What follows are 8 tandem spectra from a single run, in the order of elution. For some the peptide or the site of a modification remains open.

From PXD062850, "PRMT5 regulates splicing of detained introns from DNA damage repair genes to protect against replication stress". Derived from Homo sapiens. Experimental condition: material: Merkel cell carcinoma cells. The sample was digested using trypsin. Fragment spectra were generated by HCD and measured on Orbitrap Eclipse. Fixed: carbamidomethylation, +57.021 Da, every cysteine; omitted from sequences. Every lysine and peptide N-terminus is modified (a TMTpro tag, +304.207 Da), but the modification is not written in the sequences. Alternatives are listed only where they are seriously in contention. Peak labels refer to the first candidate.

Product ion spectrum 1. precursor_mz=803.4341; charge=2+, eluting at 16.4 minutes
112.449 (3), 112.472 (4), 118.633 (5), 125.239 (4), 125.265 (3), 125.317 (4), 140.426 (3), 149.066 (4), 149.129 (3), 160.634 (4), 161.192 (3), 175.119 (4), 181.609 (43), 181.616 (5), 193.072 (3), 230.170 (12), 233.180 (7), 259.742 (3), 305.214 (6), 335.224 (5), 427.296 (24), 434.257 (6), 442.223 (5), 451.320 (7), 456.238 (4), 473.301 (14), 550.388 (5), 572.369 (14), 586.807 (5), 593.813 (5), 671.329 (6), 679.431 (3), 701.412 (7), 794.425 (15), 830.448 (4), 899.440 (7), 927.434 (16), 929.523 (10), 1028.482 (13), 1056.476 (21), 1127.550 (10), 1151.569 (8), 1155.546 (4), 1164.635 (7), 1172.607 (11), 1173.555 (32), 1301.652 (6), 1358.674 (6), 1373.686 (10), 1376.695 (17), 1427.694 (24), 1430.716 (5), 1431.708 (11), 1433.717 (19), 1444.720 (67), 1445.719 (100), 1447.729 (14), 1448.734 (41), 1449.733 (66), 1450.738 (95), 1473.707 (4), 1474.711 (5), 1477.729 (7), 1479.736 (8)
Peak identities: 451.320: y1 +K; 550.388: y2 +V; 679.431: y3 +E; 830.448: y4 +E[+21.9819]; 929.523: y5 +V; 1172.607: y7 +NE; 586.807: y7++; 434.257: b1 +E; 927.434: b5; 1056.476: b6 +E; 1155.546: b7 +V; 899.440: a5; 1028.482: a6; 1127.550: a7; 794.425: parent-H2O++; 305.214: tag ion
Possible peptides:
  ENEVEEVK with a sodium ion in place of a proton (+21.982 Da) (unlocalised) (confidence 40%)

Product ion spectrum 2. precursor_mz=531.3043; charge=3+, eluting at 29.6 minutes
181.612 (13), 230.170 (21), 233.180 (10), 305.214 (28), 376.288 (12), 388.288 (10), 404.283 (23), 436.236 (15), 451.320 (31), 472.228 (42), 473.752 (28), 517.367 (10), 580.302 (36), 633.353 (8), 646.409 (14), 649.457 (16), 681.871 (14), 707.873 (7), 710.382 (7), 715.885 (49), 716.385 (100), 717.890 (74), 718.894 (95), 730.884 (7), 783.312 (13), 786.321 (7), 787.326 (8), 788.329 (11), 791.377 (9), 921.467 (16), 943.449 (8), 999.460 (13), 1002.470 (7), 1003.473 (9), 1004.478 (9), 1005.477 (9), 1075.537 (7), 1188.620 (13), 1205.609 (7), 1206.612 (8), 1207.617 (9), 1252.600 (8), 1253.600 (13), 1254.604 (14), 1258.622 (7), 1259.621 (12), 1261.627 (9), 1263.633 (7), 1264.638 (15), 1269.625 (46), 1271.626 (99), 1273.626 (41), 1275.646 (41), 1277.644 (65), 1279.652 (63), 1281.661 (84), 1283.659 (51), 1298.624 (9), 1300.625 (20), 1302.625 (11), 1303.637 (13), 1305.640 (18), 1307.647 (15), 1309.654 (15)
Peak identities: 451.320: y1 +K; 649.457: y3 +VV; 473.752: y5++ +CD[+21.9819]; 1075.537: y6 +E; 1188.620: y7 +I; 404.283: b1 +V; 517.367: b2 +I; 646.409: b3 +E; 943.449: b5 +CD[+21.9819]; 376.288: a1; 305.214: tag ion
Possible peptides:
  VIECDVVK plus a sodium ion in place of a proton (+21.982 Da), site not determined (confidence 40%)

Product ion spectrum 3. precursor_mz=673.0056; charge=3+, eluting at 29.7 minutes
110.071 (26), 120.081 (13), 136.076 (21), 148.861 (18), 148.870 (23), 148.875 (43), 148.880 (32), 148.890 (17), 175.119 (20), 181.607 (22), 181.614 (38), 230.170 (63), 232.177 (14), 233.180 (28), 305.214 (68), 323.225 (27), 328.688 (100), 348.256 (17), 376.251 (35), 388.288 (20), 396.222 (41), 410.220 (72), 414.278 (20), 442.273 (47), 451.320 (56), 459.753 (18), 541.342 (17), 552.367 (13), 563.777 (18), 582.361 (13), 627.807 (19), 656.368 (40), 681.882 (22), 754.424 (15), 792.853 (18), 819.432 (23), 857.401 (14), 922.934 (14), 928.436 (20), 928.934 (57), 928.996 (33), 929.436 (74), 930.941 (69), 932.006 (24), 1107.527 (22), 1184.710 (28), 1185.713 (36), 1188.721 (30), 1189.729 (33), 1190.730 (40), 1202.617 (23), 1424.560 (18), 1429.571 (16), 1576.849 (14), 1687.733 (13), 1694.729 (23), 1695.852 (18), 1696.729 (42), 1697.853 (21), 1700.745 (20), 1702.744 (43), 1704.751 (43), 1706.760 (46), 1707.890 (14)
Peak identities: 451.320: y1 +K; 582.361: y2 +M; 1107.527: y7; 376.251: b1 +A; 348.256: a1; 120.081: imm F; 305.214: tag ion
Possible peptides:
  ACFQVGTSEEMK with a sodium ion in place of a proton (+21.982 Da); the site is not settled (confidence 30%)

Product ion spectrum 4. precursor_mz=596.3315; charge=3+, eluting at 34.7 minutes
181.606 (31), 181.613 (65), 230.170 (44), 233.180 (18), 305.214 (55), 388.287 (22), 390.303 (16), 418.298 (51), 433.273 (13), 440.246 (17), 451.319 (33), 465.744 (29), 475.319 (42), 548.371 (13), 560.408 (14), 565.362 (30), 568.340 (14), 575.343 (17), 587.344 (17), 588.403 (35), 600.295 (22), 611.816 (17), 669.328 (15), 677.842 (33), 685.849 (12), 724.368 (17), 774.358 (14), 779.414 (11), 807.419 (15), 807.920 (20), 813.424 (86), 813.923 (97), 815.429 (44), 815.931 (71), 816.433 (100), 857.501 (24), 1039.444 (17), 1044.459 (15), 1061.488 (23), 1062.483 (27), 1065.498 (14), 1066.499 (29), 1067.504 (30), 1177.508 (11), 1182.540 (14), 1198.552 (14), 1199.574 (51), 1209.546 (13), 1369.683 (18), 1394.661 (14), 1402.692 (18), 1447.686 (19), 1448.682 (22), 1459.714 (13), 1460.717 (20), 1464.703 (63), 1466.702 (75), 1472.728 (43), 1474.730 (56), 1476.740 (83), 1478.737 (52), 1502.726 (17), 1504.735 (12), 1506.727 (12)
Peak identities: 451.319: y1 +K; 565.362: y2 +N; 465.744: y5++ +EVD[+21.9819]; 1199.574: y8 +PGD; 600.295: y8++; 1369.683: y10 +GL; 418.298: b1 +L; 475.319: b2 +G; 588.403: b3 +L; 857.501: b6 +PGD; 390.303: a1; 560.408: a3; 305.214: tag ion
Possible peptides:
  LGLPGDEVDNK with a sodium ion in place of a proton (+21.982 Da); the site is not settled (confidence 90%)

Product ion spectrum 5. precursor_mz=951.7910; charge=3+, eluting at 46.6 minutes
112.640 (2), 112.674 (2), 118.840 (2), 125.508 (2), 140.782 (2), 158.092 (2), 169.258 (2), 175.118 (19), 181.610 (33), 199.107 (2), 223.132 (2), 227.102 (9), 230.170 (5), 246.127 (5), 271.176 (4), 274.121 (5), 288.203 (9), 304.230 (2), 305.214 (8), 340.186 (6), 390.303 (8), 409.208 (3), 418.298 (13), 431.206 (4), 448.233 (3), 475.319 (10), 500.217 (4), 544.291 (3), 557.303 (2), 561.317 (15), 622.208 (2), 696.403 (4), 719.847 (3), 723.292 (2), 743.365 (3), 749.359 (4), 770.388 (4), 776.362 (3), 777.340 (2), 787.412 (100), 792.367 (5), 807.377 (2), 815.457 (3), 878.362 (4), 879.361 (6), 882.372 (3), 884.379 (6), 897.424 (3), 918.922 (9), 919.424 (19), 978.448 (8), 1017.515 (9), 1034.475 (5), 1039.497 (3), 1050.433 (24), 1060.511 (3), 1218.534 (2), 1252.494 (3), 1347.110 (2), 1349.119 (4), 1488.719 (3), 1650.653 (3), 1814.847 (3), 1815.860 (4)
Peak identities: 175.118: y1 +R; 288.203: y2 +I; 448.233: y3 +C; 561.317: y4 +L; 787.412: y6 +PE; 1060.511: y9 +SAD; 1814.847: y16; 1218.534: y22++; 418.298: b1 +L; 475.319: b2 +G; 815.457: b5 +PQD; 1039.497: b7 +SD[+21.9819]; 158.092: y1-NH3; 271.176: y2-NH3; 431.206: y3-NH3; 544.291: y4-NH3; 770.388: y6-NH3; 390.303: a1; 199.107: PT internal; 227.102: PE internal; 246.127: LC-CO internal; 274.121: LC internal; 340.186: PEL internal; 500.217: PELC internal; 305.214: tag ion; 1815.860: y16 isotope
Possible peptides:
  LGPQDSDPTEANLESADPELCIR plus a sodium ion in place of a proton (+21.982 Da), site not determined (confidence 40%)

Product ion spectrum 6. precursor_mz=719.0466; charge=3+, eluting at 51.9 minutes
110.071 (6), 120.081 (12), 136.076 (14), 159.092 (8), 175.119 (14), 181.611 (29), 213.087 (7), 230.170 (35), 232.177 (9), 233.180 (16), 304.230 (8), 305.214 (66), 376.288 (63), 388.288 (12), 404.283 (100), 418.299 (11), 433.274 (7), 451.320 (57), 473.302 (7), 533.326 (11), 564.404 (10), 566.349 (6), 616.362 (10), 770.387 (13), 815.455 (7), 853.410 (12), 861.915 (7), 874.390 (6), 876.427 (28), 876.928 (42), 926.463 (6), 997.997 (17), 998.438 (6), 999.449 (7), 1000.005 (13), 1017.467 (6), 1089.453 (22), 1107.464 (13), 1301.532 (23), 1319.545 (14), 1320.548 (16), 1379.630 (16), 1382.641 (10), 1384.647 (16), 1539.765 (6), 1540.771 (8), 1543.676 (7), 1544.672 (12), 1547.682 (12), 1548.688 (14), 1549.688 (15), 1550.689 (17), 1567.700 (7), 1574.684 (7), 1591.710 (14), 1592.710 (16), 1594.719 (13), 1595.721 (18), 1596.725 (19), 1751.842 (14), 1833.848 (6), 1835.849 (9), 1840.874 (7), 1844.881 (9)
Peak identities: nothing assigned
Possible peptides: no reliable match

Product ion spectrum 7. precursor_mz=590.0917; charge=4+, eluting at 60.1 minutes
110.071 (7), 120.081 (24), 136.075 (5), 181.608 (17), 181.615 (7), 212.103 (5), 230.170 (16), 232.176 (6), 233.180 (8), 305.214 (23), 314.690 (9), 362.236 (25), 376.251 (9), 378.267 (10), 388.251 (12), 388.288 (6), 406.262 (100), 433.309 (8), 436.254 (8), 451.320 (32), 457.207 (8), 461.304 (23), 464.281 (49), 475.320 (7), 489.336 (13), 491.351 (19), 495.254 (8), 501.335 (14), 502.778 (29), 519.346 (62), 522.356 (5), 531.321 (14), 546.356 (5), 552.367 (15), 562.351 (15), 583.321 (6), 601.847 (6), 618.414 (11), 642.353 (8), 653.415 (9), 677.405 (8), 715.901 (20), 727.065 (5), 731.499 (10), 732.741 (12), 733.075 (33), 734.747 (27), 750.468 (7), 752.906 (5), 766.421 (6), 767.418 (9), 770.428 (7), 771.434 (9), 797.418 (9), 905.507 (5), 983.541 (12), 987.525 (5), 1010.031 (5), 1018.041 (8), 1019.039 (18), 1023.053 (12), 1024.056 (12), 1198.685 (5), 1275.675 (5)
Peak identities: nothing assigned
Possible peptides: unidentified

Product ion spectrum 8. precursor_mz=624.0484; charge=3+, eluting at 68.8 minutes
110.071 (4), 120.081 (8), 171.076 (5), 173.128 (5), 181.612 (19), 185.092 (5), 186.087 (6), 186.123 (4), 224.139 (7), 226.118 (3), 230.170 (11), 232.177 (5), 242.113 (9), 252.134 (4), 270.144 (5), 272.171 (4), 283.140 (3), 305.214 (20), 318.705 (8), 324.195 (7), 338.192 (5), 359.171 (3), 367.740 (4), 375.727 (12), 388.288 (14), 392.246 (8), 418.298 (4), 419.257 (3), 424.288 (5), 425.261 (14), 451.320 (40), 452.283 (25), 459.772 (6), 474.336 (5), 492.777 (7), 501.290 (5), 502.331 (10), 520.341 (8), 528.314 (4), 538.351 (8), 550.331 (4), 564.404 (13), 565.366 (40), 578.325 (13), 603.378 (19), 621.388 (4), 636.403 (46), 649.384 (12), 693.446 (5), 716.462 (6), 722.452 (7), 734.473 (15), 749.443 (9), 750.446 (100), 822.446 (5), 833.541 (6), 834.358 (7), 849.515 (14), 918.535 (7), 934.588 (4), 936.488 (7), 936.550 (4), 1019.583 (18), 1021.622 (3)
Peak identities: 451.320: y1 +K; 538.351: y2 +S; 621.388: y3 +T[-18.0106]; 734.473: y4 +L; 367.740: y4++; 833.541: y5 +V; 934.588: y6 +T; 1021.622: y7 +S; 452.283: b1 +F; 565.366: b2 +L; 636.403: b3 +A; 750.446: b4 +N; 849.515: b5 +V; 936.550: b6 +S; 520.341: y2-H2O; 603.378: y3-H2O; 716.462: y4-H2O; 918.535: b6-H2O; 1019.583: b7-H2O; 424.288: a1; 722.452: a4; 171.076: T[-18.0106]S internal; 186.087: AN internal; 120.081: imm F; 305.214: tag ion
Possible peptides:
  FLANVSTVLT[-18.0106]SK (confidence 60%)
  FLANVSTVLTS[-18.0106]K (confidence 30%)
Localization is not certain.